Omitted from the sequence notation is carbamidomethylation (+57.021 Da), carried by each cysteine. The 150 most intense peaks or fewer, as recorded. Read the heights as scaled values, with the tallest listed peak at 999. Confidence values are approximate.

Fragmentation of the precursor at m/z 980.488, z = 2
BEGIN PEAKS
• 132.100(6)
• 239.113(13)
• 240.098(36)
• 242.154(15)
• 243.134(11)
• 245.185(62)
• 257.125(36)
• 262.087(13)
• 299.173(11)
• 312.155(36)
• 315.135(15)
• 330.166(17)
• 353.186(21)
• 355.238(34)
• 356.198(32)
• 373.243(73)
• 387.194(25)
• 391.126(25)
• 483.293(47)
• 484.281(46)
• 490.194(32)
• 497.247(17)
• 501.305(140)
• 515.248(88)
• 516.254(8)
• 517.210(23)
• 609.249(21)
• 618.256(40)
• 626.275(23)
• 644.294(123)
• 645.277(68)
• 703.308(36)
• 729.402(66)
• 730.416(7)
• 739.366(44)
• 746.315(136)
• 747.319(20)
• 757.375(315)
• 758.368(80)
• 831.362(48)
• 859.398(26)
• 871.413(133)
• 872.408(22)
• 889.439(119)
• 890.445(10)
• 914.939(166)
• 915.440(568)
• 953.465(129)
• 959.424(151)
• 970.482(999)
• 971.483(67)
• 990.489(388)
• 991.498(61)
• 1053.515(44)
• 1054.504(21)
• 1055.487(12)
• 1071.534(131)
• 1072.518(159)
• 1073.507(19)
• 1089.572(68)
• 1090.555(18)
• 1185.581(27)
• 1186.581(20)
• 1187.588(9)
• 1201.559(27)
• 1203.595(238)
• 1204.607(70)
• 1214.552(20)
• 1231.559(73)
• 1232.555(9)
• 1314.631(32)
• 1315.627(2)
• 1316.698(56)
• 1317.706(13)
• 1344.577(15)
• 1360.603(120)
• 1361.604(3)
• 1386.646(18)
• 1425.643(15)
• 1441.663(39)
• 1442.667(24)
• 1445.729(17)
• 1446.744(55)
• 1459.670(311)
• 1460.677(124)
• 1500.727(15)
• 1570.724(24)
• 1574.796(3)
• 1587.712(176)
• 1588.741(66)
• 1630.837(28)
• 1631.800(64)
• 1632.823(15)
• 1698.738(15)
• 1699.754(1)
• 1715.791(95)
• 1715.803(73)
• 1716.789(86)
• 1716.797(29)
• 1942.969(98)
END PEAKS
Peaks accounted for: 132.100 is y1 +L, 245.185 is y2 +L, 373.243 is y3 +Q, 501.305 is y4 +Q, 729.402 is y6 +EV, 889.439 is y7 +C, 990.489 is y8 +T, 1089.572 is y9 +V, 1203.595 is y10 +N, 1316.698 is y11 +I, 1445.729 is y12 +E, 1630.837 is y14 +GQ, 330.166 is b3 +DTL, 387.194 is b4 +G, 515.248 is b5 +Q, 644.294 is b6 +E, 757.375 is b7 +I, 871.413 is b8 +N, 970.482 is b9 +V, 1071.534 is b10 +T, 1231.559 is b11 +C, 1360.603 is b12 +E, 1459.670 is b13 +V, 1587.712 is b14 +Q, 1715.791 is b15 +Q, 483.293 is y4-H2O, 484.281 is y4-NH3, 1072.518 is y9-NH3, 1185.581 is y10-H2O, 312.155 is b3-H2O, 626.275 is b6-H2O, 739.366 is b7-H2O, 953.465 is b9-NH3, 1053.515 is b10-H2O, 1054.504 is b10-NH3, 1214.552 is b11-NH3, 1441.663 is b13-H2O, 1570.724 is b14-NH3, 1698.738 is b15-NH3, 243.134 is int EI, 257.125 is int QQ, 262.087 is int TC, 299.173 is int LGQ, 391.126 is int TCE, 490.194 is int VTCE, 517.210 is int CEVQ, 516.254 is b5 iso1, 890.445 is y7 iso1, 971.483 is b9 iso1, 991.498 is y8 iso1, 1186.581 is y10-H2O iso1, 1187.588 is y10-H2O iso2, 1204.607 is y10 iso1, 1232.555 is b11 iso1, 1317.706 is y11 iso1, 1361.604 is b12 iso1, 1442.667 is b13-H2O iso1, 1460.677 is b13 iso1, 1699.754 is b15-NH3 iso1, 1716.789 is b15 iso1, 1716.797 is b15 iso1
Sequences that fit:
1. DTLGQEINVTCEVQQLL | 0.99
Modifications: only the fixed ones
Share of listed intensity explained: 71%
Cleavages seen: 14 of 16
Organism: Arabidopsis thaliana
Precursor neutral mass: 1958.961 Da
Specificity: one end was not made by the enzyme

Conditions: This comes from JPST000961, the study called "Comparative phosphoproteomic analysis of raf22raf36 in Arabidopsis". Sample species: Arabidopsis thaliana. The protease here was trypsin. Note that the instrument was TripleTOF 5600.